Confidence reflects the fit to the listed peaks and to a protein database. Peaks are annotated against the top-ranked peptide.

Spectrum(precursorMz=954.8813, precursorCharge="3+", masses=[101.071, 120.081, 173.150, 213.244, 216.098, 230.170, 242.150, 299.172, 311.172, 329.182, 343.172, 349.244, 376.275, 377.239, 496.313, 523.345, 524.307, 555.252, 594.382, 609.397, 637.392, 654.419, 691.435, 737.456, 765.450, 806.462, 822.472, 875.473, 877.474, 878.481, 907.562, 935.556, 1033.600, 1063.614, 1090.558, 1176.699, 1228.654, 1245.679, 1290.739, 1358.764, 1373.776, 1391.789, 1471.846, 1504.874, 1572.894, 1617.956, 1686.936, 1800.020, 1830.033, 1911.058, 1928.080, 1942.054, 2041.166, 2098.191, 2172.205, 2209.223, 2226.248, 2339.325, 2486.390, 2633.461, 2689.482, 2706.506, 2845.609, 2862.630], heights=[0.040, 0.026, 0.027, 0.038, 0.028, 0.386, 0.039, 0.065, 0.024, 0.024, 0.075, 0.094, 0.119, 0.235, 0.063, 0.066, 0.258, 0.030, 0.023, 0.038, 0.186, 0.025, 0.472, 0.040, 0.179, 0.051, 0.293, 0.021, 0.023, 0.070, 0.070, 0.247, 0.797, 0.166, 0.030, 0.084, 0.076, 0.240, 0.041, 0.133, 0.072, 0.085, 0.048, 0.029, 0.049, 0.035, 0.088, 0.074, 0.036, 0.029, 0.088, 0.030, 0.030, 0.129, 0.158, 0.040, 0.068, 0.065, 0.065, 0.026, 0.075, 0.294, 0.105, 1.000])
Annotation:
376.275,y1 +K[TMT6plex]
523.345,y2 +F
594.382,y3 +A
691.435,y4 +P
806.462,y5 +D
1033.600,y7 +AR
1245.679,y9 +PD
1358.764,y10 +L
1471.846,y11 +I
1572.894,y12 +T
1686.936,y13 +N
1800.020,y14 +L
1928.080,y15 +Q
2041.166,y16 +I
2098.191,y17 +G
2226.248,y18 +Q
2339.325,y19 +L
2486.390,y20 +F
377.239,b1 +[TMT6plex]-F
524.307,b2 +F
637.392,b3 +L
765.450,b4 +Q
822.472,b5 +G
935.556,b6 +I
1063.614,b7 +Q
1176.699,b8 +L
1290.739,b9 +N
1391.789,b10 +T
1504.874,b11 +I
1617.956,b12 +L
1830.033,b14 +PD
2172.205,b17 +ARD
1228.654,y9-17
1911.058,y15-17
2209.223,y18-17
1373.776,b10-18
349.244,a1
496.313,a2
609.397,a3
737.456,a4
907.562,a6
2862.630,parent
216.098,int NT
242.150,int LQ
299.172,int LQG
311.172,int LNT-18
329.182,int LNT
343.172,int DAR
555.252,int PDARD
101.071,immonium Q
120.081,immonium F
230.170,cleaved tag
Assignment: [TMT6plex]-FFLQGIQLNTILPDARDPAFK[TMT6plex]
Reliability: firm
Lower-ranked matches: none found
Formula: C129[13C]8H214N30[15N]2O34
Monoisotopic mass: 2861.6209 Da
Intensity explained: 90%
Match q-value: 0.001
Source protein: Lysosome-associated membrane glycoprotein 1 (LAMP1, P11279)

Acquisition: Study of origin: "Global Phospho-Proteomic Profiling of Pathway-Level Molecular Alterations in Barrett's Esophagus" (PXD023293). organism=Homo sapiens. The sample: material: esophageal biopsy; multiplexed: Barrett's esophagus, paired adjacent normal and non-Barrett's control biopsies. The enzyme used for digestion was trypsin. MS instrument: Q Exactive HF-X. The software merged each recognised isotope cluster into one peak at charge 1.